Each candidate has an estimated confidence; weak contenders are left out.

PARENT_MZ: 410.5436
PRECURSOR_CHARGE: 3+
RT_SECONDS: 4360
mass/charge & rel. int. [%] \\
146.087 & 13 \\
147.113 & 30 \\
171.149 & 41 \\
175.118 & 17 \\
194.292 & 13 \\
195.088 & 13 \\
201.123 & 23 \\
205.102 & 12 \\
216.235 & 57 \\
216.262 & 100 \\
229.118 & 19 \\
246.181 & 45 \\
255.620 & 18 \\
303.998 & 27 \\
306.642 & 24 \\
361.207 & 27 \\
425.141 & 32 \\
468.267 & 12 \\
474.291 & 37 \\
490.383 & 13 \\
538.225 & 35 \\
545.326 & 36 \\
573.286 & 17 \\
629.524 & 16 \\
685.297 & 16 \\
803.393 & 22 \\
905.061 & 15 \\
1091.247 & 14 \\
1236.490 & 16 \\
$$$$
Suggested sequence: DDHGLFALDVK
Estimated confidence: 0.99
PTMs: none
Matched intensity: 34%
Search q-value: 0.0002
Source protein: Protocadherin 17 (PCDH17, A0A3Q1LYJ3)
Location: 176-186
Taxon: Bos taurus
Order taken from the database: D1-G4
Peak labels: {"y(1)": 147.11, "y(2)": 246.18, "y(3)": 361.21, "b(4)": 425.14, "y(4)": 474.29, "b(5)": 538.23, "y(5)": 545.33, "b(6)": 685.30}

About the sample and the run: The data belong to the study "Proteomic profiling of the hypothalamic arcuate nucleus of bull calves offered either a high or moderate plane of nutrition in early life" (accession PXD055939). The origin of the sample is Bos taurus. Sample details: material: hypothalamic arcuate nucleus. The digesting enzyme was trypsin. MS/MS on Q Exactive HF, fragmentation by HCD.